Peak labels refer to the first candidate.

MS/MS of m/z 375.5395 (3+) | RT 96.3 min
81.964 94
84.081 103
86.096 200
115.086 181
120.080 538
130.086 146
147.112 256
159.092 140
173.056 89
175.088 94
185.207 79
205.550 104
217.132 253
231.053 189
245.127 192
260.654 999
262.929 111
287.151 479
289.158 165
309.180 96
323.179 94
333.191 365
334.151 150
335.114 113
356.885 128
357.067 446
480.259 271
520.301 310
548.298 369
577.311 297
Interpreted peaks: 147.112 (y1 +K), 333.191 (y2 +W), 480.259 (y3 +F), 577.311 (y4 +P), 289.158 (y4++), 548.298 (b4), 323.179 (b5++ +P), 130.086 (y1-NH3), 287.151 (b2-NH3), 520.301 (a4), 217.132 (int PF-CO), 245.127 (int PF), 334.151 (int FW), 84.081 (immonium K-NH3), 120.080 (immonium F), 159.092 (immonium W)
Top candidate: FRPFPFWK (confidence 99%)
Theoretical neutral mass: 1123.5967 Da
Intensity explained: 59%
Protein: NAD kinase (ppnK, A0ABM5LUX6)
Protein positions: 248-255
Species: Bacillus atrophaeus
Order not fixed by the main ion series: F1-F4

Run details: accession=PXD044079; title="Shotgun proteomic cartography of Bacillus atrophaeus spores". The origin of the sample is Bacillus atrophaeus ATCC 9372. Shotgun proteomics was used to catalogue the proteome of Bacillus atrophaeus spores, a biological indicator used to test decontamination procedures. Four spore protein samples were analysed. Conditions of this sample: strain: ATCC 9372; material: spores; extract: SDS-PAGE single band, trypsin digest. Peptides were produced with trypsin as the protease. The mass spectrometer used for acquisition was Q Exactive HF.